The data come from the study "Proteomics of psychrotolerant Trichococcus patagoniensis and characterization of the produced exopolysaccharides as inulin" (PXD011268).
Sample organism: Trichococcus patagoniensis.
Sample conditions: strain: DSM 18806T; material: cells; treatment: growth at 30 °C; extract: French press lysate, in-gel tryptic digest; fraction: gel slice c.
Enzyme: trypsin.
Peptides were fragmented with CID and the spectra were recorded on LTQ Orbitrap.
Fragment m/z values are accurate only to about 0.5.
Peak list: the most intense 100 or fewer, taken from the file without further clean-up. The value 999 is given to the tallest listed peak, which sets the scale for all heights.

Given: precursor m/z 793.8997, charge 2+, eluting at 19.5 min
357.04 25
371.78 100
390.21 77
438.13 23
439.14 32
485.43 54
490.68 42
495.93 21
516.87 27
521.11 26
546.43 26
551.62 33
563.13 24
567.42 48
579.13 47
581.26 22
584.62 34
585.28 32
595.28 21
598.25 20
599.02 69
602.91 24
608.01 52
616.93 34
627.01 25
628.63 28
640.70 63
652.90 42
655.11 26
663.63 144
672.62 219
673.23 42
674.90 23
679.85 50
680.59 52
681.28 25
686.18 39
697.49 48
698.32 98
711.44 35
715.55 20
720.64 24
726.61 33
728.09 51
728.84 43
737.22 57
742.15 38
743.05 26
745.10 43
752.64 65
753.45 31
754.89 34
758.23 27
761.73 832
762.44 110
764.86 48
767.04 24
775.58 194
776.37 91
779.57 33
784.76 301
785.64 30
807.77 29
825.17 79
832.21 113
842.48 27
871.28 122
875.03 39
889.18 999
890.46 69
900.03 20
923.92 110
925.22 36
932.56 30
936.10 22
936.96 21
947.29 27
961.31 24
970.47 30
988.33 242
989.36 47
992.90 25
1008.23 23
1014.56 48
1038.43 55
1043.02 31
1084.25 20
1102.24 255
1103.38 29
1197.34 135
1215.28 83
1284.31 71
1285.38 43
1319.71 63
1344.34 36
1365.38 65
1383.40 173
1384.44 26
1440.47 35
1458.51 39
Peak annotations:
598.25,y6
745.10,y7 +M[Oxidation]
832.21,y8 +S
889.18,y9 +G
988.33,y10 +V
1102.24,y11 +N
1215.28,y12 +L
1344.34,y13 +E
672.62,y13^2+
371.78,b3 +IEE
698.32,b6 +LNV
1197.34,b11
1284.31,b12 +S
1383.40,b13 +V
1440.47,b14 +G
871.28,y9-18
1084.25,y11-18
663.63,y13-18^2+
825.17,b8-17
1365.38,b13-18
784.76,parent-18^2+
1103.38,y11 iso1
1285.38,b12 iso1
1384.44,b13 iso1
Leading candidate: IEELNVGSM[Oxidation]AHSVGK (confidence 99%)
Molecular formula: C66H111N19O24S
Monoisotopic mass: 1585.7770 Da
Backbone bonds with an ion: 12 of 14
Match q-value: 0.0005
Source protein: PTS system mannose-specific EIIAB component (C8U37_10881, A0A2T5IL11)
Organism: Trichococcus patagoniensis
Precursor neutral mass: 1585.785 Da
Order taken from the database: I1-E2, A10-H11